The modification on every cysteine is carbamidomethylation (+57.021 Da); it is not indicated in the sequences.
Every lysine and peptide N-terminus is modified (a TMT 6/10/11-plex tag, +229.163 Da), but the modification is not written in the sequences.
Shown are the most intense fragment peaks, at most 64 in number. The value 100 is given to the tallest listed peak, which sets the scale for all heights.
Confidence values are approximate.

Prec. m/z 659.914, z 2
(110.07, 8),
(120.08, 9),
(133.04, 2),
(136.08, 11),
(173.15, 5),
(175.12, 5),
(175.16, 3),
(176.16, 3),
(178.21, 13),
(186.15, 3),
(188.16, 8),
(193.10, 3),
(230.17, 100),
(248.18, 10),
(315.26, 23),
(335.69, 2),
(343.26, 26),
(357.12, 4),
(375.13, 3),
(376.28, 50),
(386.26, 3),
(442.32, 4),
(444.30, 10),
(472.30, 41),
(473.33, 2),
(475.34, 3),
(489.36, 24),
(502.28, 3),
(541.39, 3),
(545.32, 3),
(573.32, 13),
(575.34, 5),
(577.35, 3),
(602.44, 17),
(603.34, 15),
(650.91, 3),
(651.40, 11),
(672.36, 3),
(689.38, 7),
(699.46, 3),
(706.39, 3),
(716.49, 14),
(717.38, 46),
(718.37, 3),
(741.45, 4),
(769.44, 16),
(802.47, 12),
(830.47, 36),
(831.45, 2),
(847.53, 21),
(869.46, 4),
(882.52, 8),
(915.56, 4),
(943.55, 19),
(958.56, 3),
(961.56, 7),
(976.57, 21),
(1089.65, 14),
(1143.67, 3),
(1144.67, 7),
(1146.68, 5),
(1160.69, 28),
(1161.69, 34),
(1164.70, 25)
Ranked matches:
1. LEMNLLK (secure, 99%)
Calculated monoisotopic mass: 1317.8096 Da | Intensity explained: 64% | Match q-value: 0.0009 | Source protein: Ig-like domain-containing protein (VCAM1, A0ABI7Z2Z2) | Organism: Felis catus
Fragment matches:
230.17 tag ion
315.26 a1
343.26 b1
357.12 internal EMN-H2O
375.13 internal EMN
376.28 y1
444.30 a2
472.30 b2
489.36 y2
575.34 a3
602.44 y3
603.34 b3
650.91 precursor-H2O++
651.40 precursor-NH3++
689.38 a4
699.46 y4-NH3
716.49 y4
717.38 b4
802.47 a5
830.47 b5
847.53 y5
915.56 a6
943.55 b6
958.56 y6-H2O
976.57 y6

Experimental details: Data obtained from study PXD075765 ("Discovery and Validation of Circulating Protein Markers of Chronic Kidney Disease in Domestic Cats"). The sample is from Felis catus. Protein cleavage by trypsin. What were the spectra measured on? Orbitrap Fusion Lumos.